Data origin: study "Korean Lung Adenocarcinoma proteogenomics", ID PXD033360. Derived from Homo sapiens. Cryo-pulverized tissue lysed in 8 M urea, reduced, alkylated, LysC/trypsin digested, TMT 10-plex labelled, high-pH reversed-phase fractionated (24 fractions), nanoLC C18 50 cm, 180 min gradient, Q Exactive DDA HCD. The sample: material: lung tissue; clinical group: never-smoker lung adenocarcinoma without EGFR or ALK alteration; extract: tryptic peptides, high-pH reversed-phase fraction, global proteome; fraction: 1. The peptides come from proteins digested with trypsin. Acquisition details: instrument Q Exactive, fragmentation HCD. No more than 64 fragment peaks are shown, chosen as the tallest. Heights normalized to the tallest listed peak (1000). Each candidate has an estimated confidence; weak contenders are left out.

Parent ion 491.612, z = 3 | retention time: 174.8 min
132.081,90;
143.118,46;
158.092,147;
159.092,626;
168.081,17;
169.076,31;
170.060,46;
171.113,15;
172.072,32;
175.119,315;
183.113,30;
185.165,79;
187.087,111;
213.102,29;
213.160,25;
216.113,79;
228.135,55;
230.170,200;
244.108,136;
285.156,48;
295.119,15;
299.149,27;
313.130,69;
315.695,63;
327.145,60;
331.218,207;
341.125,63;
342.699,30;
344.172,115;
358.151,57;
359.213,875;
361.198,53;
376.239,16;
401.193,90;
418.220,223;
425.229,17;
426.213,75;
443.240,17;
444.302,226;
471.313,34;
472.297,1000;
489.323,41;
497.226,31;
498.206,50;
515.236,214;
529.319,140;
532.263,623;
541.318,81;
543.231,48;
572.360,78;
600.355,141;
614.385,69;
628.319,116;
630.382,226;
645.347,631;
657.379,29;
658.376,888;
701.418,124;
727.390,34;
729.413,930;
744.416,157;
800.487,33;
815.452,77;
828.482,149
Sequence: [+229.1629]-ELWAVLNGWR, probability 0.99
PTMs: a TMT 6/10/11-plex tag on the N-terminus
Formula: C67[13C]4H106N17[15N]O16
Calculated mass: 1471.8139 Da
Explained intensity: 85%
Bonds covered: 9 of 9
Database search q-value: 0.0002
Protein match: Sorcin (SRI, P30626)
Position in protein: 97-106
Observed mass: 1471.814 Da
Peak annotations: 143.118 -> AV-28 internal, 158.092 -> y(1)-17, 159.092 -> imm(W), 171.113 -> AV internal, 172.072 -> NG internal, 175.119 -> y(1), 185.165 -> VL-28 internal, 213.160 -> VL internal, 216.113 -> GW-28 internal, 228.135 -> LN internal, 230.170 -> whole tag, 244.108 -> GW internal, 285.156 -> LNG internal, 331.218 -> a(1), 344.172 -> y(2)-17, 358.151 -> NGW internal, 359.213 -> b(1), 361.198 -> y(2), 401.193 -> y(3)-17, 418.220 -> y(3), 444.302 -> a(2), 472.297 -> b(2), 515.236 -> y(4)-17, 532.263 -> y(4), 628.319 -> y(5)-17, 630.382 -> a(3), 645.347 -> y(5), 658.376 -> b(3), 701.418 -> a(4), 727.390 -> y(6)-17, 729.413 -> b(4), 744.416 -> y(6), 800.487 -> a(5), 815.452 -> y(7), 828.482 -> b(5)